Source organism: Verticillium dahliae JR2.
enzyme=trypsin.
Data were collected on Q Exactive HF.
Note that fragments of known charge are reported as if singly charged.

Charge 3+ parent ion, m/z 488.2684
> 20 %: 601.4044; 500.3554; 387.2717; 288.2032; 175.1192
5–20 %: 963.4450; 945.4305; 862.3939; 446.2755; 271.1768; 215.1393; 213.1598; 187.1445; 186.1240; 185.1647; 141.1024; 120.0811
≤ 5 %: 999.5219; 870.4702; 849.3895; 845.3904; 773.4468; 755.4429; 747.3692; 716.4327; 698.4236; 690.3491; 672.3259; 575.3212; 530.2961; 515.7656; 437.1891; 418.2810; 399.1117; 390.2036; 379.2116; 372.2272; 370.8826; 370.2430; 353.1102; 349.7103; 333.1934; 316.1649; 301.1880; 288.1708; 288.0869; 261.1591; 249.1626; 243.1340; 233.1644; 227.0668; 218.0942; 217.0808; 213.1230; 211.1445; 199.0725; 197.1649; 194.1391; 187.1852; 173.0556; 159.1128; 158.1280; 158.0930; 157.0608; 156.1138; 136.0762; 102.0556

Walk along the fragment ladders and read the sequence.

The 3+ precursor ion, m/z 488.2684, has neutral mass 1461.783 Da.

y series from the C-terminal end, starting value H2O + H+ (19.018):
y1 175.1192: +156.1014 = R
y2 288.2032: +113.0840 = L/I
y3 387.2717: +99.0685 = V
y4 500.3554: +113.0837 = L/I
y5 601.4044: +101.0490 = T
y6 716.4327: +115.0283 = D
y7 773.4468: +57.0141 = G
MH+ exceeds the last y ion by 689.34, corresponding to a stretch of undetermined residues

b ladder, read from the N-terminal end, beginning with a proton (1.007):
b1 186.1240: +185.1167 = K with the terminal +57.02
b2 333.1934: +147.0694 = F
b3 446.2755: +113.0821 = L/I
b4 575.3212: +129.0457 = E
b5 690.3491: +115.0279 = D
b6 747.3692: +57.0201 = G
b7 862.3939: +115.0247 = D
b8 963.4450: +101.0511 = T

The assignment is [+57.0215]-KFLEDGDTLVIR, and calculation gives its mass as 1461.783 Da. The steps do not tell L from I, so the letters chosen there are not shown by the ladders.

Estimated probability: 85%
Close rivals: K[+57.0215]FLEDGDTLVIR (5%)
Fragment matches, assuming the first: E immonium = 102.0556, F immonium = 120.0811, y(1)-NH3 = 158.0930, a(1) = 158.1280, internal DG = 173.0556, y(1) = 175.1192, internal LV-CO = 185.1647, b(1) = 186.1240, internal TL-CO = 187.1445, y(3)(2+) = 194.1391, internal DT-H2O = 199.0725, internal LV = 213.1598, internal TL = 215.1393, internal DT = 217.0808, internal FL-CO = 233.1644, internal LE = 243.1340, internal FL = 261.1591, y(2)-NH3 = 271.1768, y(2) = 288.2032, b(2)-NH3 = 316.1649, b(2) = 333.1934, y(6)-H2O(2+) = 349.7103, y(3)-NH3 = 370.2430, y(3) = 387.2717, internal FLE = 390.2036, a(3) = 418.2810, b(3) = 446.2755, y(4) = 500.3554, b(4) = 575.3212, y(5) = 601.4044, b(5) = 690.3491, y(6)-H2O = 698.4236, y(6) = 716.4327, b(6) = 747.3692, y(7)-H2O = 755.4429, y(7) = 773.4468, b(7) = 862.3939, y(8)-H2O = 870.4702, b(8)-H2O = 945.4305, b(8) = 963.4450, y(9)-H2O = 999.5219